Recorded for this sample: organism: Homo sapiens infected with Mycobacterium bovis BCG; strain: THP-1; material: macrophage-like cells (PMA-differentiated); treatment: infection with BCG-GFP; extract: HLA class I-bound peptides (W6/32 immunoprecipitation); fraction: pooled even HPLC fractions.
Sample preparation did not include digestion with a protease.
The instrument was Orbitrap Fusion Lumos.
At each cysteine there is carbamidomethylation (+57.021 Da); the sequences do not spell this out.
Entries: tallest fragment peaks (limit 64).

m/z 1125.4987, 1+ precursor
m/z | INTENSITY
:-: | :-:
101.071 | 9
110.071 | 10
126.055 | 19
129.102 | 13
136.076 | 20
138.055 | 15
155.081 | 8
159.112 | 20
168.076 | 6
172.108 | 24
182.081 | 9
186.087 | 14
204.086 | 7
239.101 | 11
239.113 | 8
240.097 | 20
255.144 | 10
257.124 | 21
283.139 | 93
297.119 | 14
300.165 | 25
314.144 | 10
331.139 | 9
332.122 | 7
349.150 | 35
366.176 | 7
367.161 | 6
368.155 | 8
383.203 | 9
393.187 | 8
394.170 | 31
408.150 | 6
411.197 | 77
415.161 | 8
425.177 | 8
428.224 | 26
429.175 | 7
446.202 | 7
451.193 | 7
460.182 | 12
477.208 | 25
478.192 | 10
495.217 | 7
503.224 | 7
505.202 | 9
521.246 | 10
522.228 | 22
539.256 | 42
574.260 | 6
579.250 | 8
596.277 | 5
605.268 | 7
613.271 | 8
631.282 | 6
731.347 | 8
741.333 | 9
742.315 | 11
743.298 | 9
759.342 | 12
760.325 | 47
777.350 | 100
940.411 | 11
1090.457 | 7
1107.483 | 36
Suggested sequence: QGYPGQQQGY
Est. probability: 98%
PTMs: none
Elemental formula: C49H68N14O17
Monoisotopic mass: 1124.4887 Da
Explained intensity: 58%
Bond coverage: 8 of 9
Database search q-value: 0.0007
From protein: Protein SSXT (SS18, Q15532)
Position in protein: 356-365
Precursor neutral mass: 1124.491 Da
Order not shown by the fragments: Q1-G2
What each peak is: 182.081 [y1] | 239.101 [y2] | 367.161 [y3] | 495.217 [y4] | 777.350 [y7] | 940.411 [y8] | 186.087 [b2] | 349.150 [b3] | 446.202 [b4] | 503.224 [b5] | 631.282 [b6] | 759.342 [b7] | 477.208 [y4-H2O] | 760.325 [y7-NH3] | 613.271 [b6-H2O] | 741.333 [b7-H2O] | 742.315 [b7-NH3] | 101.071 [a1] | 731.347 [a7] | 1107.483 [p-H2O] | 283.139 [int(PGQ)] | 314.144 [int(GQQ)] | 411.197 [int(PGQQ)] | 539.256 [int(PGQQQ)] | 596.277 [int(PGQQQG)] | 136.076 [immonium Y]